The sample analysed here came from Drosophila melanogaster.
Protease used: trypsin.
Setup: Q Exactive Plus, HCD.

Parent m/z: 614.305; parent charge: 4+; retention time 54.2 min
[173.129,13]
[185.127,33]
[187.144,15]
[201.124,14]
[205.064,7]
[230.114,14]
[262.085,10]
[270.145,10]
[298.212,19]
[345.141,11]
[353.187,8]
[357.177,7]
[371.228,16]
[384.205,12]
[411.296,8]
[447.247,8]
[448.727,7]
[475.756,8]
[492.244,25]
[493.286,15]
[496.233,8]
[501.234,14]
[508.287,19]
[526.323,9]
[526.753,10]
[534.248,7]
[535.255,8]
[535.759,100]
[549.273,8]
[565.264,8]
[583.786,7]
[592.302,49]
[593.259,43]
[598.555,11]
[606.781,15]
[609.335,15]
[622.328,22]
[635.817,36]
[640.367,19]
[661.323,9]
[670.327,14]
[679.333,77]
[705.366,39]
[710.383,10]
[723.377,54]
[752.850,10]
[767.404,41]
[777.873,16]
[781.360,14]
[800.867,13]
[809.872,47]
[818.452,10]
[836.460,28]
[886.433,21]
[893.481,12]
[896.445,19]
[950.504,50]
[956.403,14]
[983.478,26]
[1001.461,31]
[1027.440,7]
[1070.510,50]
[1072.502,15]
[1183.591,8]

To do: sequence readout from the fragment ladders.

Neutral precursor mass: 2453.191 Da, from m/z 614.305 at charge 4+.

y ions: C-terminus first, starting mass water plus a proton (19.018):
y1 185.127: +166.109 = R(+10.01)
y3 371.228: +186.101 = a gap that may be S + V (this step gives no order)
y4 508.287: +137.059 = H
y5 609.335: +101.048 = T
y6 710.383: +101.048 = T
y7 767.404: +57.021 = G
y8 896.445: +129.041 = E
y9 983.478: +87.033 = S
y10 1070.510: +87.032 = S
y11 1183.591: +113.081 = L/I
From: last y ion; to: whole peptide (MH+); difference: 1270.61 = a gap (residues unknown)

Starting from a proton (1.007), the b series reads from the N-terminus:
b ion 493.286: +492.279 = a gap (residues unknown)
b ion 622.328: +129.042 = E
b ion 723.377: +101.049 = T
b ion 836.460: +113.083 = L/I
b ion 893.481: +57.021 = G
b ion 950.504: +57.023 = G

b 950.504 plus y 1183.591 differs from the neutral mass plus two protons by 321.11 = a gap (residues unknown)

Result: [492.279 Da]ETLGG[321.11 Da]LSSEGTTH[186.101 Da]R[Label:13C(6)15N(4)], incomplete where a mass is shown. I and L are not distinguished.

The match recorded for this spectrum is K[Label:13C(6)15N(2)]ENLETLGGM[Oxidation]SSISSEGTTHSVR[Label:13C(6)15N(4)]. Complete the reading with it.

Gap 492.279 -> K[Label:13C(6)15N(2)]ENL (492.279)
Gap 321.11 -> M[Oxidation]SS (321.099)
Gap 186.101 -> SV (186.100)
Calculated mass 2453.182 Da; observed 2453.191 Da.

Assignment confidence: confident, 99%
Identified fragments: 185.127 is y1; 371.228 is y3; 508.287 is y4; 609.335 is y5; 710.383 is y6; 767.404 is y7; 384.205 is y7++; 896.445 is y8; 448.727 is y8++; 983.478 is y9; 492.244 is y9++; 1070.510 is y10; 535.759 is y10++; 1183.591 is y11; 592.302 is y11++; 635.817 is y12++; 679.333 is y13++; 752.850 is y14++; 781.360 is y15++; 809.872 is y16++; 493.286 is b4; 622.328 is b5; 723.377 is b6; 836.460 is b7; 893.481 is b8; 447.247 is b8++; 950.504 is b9; 475.756 is b9++; 549.273 is b10++; 526.753 is y10-H2O++; 670.327 is y13-H2O++; 777.873 is y16-CH4SO++; 800.867 is y16-H2O++; 705.366 is b6-H2O; 353.187 is b6-H2O++; 818.452 is b7-H2O; 583.786 is b11-H2O++; 173.129 is internal SI-CO; 201.124 is internal SI; 205.064 is internal GM[Oxidation]; 262.085 is internal GGM[Oxidation]; 357.177 is internal ENL